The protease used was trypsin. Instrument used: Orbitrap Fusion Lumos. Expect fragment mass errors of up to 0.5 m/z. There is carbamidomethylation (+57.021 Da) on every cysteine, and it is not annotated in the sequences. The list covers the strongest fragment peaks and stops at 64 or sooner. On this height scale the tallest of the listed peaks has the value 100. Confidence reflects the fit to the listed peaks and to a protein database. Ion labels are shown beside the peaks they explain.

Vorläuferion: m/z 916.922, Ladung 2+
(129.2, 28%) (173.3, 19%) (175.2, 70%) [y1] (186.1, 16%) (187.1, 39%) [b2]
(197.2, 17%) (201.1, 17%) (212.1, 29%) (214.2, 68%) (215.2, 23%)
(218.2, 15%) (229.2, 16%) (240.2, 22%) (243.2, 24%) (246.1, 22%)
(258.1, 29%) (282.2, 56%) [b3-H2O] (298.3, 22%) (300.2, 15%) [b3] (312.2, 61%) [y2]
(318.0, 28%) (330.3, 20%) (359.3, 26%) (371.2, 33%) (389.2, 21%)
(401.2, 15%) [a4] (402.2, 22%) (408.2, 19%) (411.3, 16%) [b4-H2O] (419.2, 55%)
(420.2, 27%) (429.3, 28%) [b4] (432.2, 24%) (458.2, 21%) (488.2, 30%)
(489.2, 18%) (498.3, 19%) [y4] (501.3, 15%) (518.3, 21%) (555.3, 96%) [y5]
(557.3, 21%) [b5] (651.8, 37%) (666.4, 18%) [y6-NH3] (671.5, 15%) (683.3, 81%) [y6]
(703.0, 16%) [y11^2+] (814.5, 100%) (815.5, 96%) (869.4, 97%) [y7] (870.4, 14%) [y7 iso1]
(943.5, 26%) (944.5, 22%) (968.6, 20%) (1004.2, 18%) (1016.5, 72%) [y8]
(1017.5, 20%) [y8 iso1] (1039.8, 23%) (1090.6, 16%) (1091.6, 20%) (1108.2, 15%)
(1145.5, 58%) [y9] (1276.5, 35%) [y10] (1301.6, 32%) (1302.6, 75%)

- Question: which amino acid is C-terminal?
  Arginine (R).

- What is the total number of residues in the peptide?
  Its length is 15 residues.

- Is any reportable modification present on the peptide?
  No modifications to list.

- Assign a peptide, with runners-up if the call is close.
  VSIEQMEFWQGGEHR
Est. probability: 85%
Close rivals: ISVEQMEFWQGGEHR 10%
More than one sequence is compatible with the scan.

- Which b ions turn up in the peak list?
  b2, b3, b4 and b5.

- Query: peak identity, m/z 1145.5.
  m/z 1145.5 = y9; the last 9 residues (EFWQGGEHR), charge 1+.

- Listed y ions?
  y1, y2, y4, y5, y6, y7, y8, y9, y10 and y11.